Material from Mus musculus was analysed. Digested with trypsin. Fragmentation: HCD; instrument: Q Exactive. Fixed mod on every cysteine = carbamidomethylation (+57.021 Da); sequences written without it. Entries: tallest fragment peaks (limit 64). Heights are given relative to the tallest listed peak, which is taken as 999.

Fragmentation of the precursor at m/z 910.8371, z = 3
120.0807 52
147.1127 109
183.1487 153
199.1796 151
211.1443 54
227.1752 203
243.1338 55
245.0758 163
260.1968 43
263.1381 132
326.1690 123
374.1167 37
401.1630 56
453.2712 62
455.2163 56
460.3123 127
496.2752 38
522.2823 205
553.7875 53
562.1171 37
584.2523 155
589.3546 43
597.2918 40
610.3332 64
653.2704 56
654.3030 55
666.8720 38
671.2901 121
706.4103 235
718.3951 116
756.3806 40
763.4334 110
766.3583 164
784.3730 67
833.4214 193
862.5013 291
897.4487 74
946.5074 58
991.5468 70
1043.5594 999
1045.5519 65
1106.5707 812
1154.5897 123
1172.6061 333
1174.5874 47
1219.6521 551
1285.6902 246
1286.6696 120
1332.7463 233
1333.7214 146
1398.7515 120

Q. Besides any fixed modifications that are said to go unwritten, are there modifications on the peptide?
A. Negative.

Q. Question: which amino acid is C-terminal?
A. K, lysine.

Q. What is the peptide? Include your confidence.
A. PLLEGPVGVEDLILLEPLDEESLIK (high)

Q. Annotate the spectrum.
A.
147.1127: y1
183.1487: a2
199.1796: int. LL-28
211.1443: b2
227.1752: int. LL
243.1338: int. LE
245.0758: int. ED
260.1968: y2
326.1690: int. PLD
374.1167: int. DEE
401.1630: int. GVED
453.2712: b4
455.2163: int. EPLD
460.3123: y4
522.2823: y9^2
584.2523: int. PLDEE
589.3546: y5
671.2901: int. PLDEES
706.4103: b7
718.3951: y6
763.4334: b8
833.4214: y7
862.5013: b9
946.5074: y8
991.5468: b10
1043.5594: y9
1106.5707: b11
1154.5897: y10-18
1172.6061: y10
1219.6521: b12
1285.6902: y11
1332.7463: b13
1398.7515: y12

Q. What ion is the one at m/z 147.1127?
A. The peak at m/z 147.1127 is the ion y1, which here means the last residue (K), charge 1+.